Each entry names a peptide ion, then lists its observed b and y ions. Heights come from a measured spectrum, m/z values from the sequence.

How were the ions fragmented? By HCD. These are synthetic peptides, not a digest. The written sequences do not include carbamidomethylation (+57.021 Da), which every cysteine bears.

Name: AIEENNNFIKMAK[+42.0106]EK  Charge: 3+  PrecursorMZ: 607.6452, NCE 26
Masse 147.113, Int. 2 y1; Masse 185.128, Int. 11 b2; Masse 276.155, Int. 2 y2; Masse 314.171, Int. 1 b3; Masse 388.720, Int. 2 y6++
Masse 446.261, Int. 2 y3; Masse 517.298, Int. 2 y4; Masse 518.797, Int. 2 y8++; Masse 575.818, Int. 3 y9++; Masse 632.840, Int. 3 y10++
Masse 648.339, Int. 4 y5; Masse 689.861, Int. 11 y11++; Masse 754.382, Int. 23 y12++; Masse 776.433, Int. 4 y6; Masse 818.904, Int. 100 y13++
Masse 875.446, Int. 2 y14++

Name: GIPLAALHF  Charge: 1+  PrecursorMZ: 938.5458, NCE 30
Masse 303.145, Int. 100 y2; Masse 416.229, Int. 23 y3; Masse 452.287, Int. 21 b5; Masse 487.266, Int. 20 y4; Masse 523.324, Int. 63 b6
Masse 558.303, Int. 15 y5; Masse 636.408, Int. 20 b7; Masse 768.440, Int. 49 y7; Masse 773.467, Int. 43 b8

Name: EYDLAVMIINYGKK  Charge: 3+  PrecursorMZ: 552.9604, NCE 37
Masse 147.113, Int. 13 y1; Masse 275.208, Int. 11 y2; Masse 293.113, Int. 3 b2; Masse 332.229, Int. 29 y3; Masse 361.713, Int. 4 y6++
Masse 408.140, Int. 5 b3; Masse 418.255, Int. 4 y7++; Masse 483.776, Int. 17 y8++; Masse 495.293, Int. 36 y4; Masse 521.224, Int. 3 b4
Masse 533.310, Int. 8 y9++; Masse 568.828, Int. 8 y10++; Masse 609.336, Int. 64 y5; Masse 682.884, Int. 1 y12++; Masse 691.330, Int. 5 b6
Masse 722.420, Int. 100 y6; Masse 835.504, Int. 83 y7; Masse 966.544, Int. 79 y8; Masse 1065.613, Int. 20 y9; Masse 1136.650, Int. 9 y10

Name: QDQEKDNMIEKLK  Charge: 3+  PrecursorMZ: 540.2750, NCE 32
Masse 147.113, Int. 39 y1; Masse 194.650, Int. 2 y3++; Masse 244.093, Int. 19 b2; Masse 260.197, Int. 30 y2; Masse 315.713, Int. 10 y5++
Masse 372.151, Int. 3 b3; Masse 381.233, Int. 7 y6++; Masse 388.292, Int. 22 y3; Masse 429.683, Int. 2 b7++; Masse 438.255, Int. 5 y7++
Masse 495.768, Int. 4 y8++; Masse 517.334, Int. 100 y4; Masse 559.816, Int. 11 y9++; Masse 624.337, Int. 11 y10++; Masse 630.419, Int. 73 y5
Masse 688.366, Int. 7 y11++; Masse 736.856, Int. 11 b12++; Masse 744.316, Int. 4 b6; Masse 745.880, Int. 20 y12++; Masse 761.459, Int. 15 y6
Masse 858.359, Int. 3 b7; Masse 875.502, Int. 7 y7; Masse 989.399, Int. 2 b8; Masse 990.529, Int. 9 y8; Masse 1118.624, Int. 2 y9

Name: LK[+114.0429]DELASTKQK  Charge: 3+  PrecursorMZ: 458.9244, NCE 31
Masse 147.113, Int. 49 y1; Masse 275.171, Int. 15 y2; Masse 296.177, Int. 22 y5++; Masse 331.695, Int. 18 y6++; Masse 356.229, Int. 7 b2
Masse 388.237, Int. 16 y7++; Masse 403.266, Int. 12 y3; Masse 471.256, Int. 17 b3; Masse 504.314, Int. 22 y4; Masse 510.272, Int. 41 y9++
Masse 591.346, Int. 100 y5; Masse 600.299, Int. 58 b4; Masse 614.830, Int. 8 b10++; Masse 662.383, Int. 70 y6; Masse 713.383, Int. 23 b5
Masse 775.467, Int. 11 y7; Masse 904.510, Int. 6 y8; Masse 1019.537, Int. 10 y9

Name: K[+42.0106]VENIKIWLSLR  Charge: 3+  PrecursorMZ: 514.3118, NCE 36
Masse 175.119, Int. 18 y1; Masse 270.181, Int. 25 b2; Masse 288.203, Int. 5 y2; Masse 375.235, Int. 16 y3; Masse 399.224, Int. 7 b3
Masse 458.292, Int. 8 y7++; Masse 488.319, Int. 39 y4; Masse 513.267, Int. 15 b4; Masse 514.834, Int. 4 y8++; Masse 571.856, Int. 8 y9++
Masse 626.351, Int. 16 b5; Masse 627.366, Int. 15 b10++; Masse 636.377, Int. 17 y10++; Masse 674.398, Int. 100 y5; Masse 685.911, Int. 15 y11++
Masse 787.482, Int. 73 y6; Masse 867.530, Int. 5 b7; Masse 915.577, Int. 33 y7; Masse 1028.661, Int. 2 y8; Masse 1142.704, Int. 2 y9